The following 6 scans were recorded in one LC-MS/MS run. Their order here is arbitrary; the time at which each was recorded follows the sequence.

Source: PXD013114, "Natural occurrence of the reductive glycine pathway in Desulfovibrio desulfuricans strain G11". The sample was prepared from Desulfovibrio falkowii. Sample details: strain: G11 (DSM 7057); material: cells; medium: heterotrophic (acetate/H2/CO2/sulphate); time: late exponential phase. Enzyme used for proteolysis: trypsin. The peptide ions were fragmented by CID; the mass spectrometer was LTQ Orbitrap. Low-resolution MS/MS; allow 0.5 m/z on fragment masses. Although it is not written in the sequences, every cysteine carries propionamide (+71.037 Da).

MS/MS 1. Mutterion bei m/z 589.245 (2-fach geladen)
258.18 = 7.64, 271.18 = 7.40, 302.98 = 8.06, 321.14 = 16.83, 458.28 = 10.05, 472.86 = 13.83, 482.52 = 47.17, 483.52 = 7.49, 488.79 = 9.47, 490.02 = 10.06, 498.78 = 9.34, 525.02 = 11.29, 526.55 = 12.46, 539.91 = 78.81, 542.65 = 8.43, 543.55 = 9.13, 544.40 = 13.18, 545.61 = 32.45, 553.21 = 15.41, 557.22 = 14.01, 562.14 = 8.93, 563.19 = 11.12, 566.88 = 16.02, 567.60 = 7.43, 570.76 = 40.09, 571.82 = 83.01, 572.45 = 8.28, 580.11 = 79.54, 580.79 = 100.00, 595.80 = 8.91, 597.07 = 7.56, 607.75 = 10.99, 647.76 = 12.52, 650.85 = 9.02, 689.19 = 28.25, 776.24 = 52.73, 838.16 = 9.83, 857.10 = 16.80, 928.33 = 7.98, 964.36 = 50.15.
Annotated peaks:
m/z 321.14: y2
m/z 458.28: y3
m/z 689.19: y5
m/z 776.24: y6
m/z 964.36: y8
m/z 482.52: y8++
m/z 539.91: y9++
m/z 271.18: b3
m/z 580.11: p-H2O++
Assignment: VNGMSCGHCK (highly likely)
tR = 7.6 min

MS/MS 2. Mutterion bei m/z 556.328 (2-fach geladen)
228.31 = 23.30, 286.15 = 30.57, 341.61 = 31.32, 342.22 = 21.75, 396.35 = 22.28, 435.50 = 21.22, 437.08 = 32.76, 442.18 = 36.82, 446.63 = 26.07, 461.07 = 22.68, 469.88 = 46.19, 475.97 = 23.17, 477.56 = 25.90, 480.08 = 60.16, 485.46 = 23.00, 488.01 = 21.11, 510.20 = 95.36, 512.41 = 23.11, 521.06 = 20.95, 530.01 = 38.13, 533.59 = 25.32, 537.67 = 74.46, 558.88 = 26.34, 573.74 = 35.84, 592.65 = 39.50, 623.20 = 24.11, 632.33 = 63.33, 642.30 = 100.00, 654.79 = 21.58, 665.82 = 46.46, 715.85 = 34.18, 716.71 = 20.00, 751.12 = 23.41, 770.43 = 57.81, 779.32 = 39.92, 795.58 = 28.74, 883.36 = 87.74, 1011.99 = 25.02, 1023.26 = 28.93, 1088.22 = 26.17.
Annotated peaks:
m/z 642.30: y5
m/z 770.43: y6
m/z 883.36: y7
m/z 442.18: y7++
m/z 342.22: b3
m/z 779.32: b7
Assignment: DILQPLVWK (almost certain)
tR = 111.9 min

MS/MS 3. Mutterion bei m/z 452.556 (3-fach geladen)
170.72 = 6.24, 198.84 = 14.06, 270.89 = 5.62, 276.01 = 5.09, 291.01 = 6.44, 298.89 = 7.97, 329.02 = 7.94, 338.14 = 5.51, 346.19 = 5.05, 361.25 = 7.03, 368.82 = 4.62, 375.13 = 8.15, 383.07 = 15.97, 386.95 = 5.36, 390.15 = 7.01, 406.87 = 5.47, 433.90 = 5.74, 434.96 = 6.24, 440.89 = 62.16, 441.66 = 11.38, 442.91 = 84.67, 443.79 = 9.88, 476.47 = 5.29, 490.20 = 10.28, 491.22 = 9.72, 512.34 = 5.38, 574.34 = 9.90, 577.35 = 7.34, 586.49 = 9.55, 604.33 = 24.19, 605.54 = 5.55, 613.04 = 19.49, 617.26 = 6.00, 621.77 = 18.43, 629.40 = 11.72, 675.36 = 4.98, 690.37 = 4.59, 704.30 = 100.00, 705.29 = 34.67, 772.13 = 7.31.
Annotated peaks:
m/z 375.13: y3
m/z 490.20: y4
m/z 586.49: y10++
m/z 621.77: y11++
m/z 383.07: b7++
m/z 433.90: b8++
m/z 574.34: y5-NH3
m/z 613.04: y11-H2O++
Assignment: IADHAEQTDVTR (almost certain)
tR = 10.5 min

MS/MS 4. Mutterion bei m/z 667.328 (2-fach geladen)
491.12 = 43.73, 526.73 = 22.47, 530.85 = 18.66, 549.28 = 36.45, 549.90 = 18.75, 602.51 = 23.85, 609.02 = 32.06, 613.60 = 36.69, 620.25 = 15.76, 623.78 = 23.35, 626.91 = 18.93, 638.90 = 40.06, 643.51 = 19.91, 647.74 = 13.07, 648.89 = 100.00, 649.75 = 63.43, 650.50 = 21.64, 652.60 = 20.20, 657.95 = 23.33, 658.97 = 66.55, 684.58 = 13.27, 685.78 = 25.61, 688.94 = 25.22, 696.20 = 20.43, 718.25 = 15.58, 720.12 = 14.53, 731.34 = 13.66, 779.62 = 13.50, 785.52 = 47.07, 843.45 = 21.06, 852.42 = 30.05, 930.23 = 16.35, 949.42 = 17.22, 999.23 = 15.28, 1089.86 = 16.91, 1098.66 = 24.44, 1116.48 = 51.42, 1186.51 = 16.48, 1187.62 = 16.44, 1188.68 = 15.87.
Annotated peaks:
m/z 491.12: y5
m/z 785.52: y7
m/z 549.28: b4
m/z 696.20: b5
m/z 843.45: b6
m/z 930.23: b7
m/z 1116.48: b9
m/z 620.25: y6-H2O
Assignment: NRYDFFSSVAK (almost certain)
tR = 88.7 min

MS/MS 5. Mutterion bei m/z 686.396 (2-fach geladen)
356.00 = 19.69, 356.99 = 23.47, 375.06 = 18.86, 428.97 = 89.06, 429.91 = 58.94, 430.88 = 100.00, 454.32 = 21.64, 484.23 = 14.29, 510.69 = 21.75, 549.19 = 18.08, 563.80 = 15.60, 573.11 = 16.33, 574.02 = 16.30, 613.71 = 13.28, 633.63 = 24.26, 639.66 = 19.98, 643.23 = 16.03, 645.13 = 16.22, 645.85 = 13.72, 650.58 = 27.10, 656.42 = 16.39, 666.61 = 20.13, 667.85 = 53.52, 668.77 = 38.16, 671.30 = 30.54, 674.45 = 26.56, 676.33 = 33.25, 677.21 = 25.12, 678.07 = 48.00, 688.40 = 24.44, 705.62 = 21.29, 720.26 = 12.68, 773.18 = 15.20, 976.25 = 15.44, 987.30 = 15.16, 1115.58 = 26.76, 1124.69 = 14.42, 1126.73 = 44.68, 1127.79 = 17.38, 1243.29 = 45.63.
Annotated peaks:
m/z 375.06: y3
m/z 573.11: y5
m/z 1115.58: y11
m/z 1243.29: y12
m/z 671.30: b6
m/z 1126.73: b11
m/z 563.80: b11++
m/z 454.32: b4-NH3
m/z 1127.79: b11 iso1
Assignment: KQLTEAGAVVEVK (almost certain)
tR = 39.2 min

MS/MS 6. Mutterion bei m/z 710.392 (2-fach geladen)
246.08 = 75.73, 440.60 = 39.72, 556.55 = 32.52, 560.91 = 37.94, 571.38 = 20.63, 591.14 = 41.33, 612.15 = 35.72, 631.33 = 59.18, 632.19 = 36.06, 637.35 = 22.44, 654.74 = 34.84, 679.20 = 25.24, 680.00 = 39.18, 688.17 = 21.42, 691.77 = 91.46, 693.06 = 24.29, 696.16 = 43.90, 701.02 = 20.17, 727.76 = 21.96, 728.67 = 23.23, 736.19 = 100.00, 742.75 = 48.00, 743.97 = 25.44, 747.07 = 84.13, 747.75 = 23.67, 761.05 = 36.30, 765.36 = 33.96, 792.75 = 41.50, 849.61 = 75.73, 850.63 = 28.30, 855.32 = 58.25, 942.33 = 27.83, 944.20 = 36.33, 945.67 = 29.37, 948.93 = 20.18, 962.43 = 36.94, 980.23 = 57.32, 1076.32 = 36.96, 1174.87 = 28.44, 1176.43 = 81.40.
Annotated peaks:
m/z 736.19: y7
m/z 849.61: y8
m/z 962.43: y9
m/z 1174.87: y11
m/z 246.08: b2
m/z 571.38: b5
m/z 855.32: b8
m/z 942.33: b9
m/z 1176.43: b11
m/z 637.35: b12++
m/z 850.63: y8 iso1
Assignment: MNVLLINGSPHPK (almost certain)
tR = 70.6 min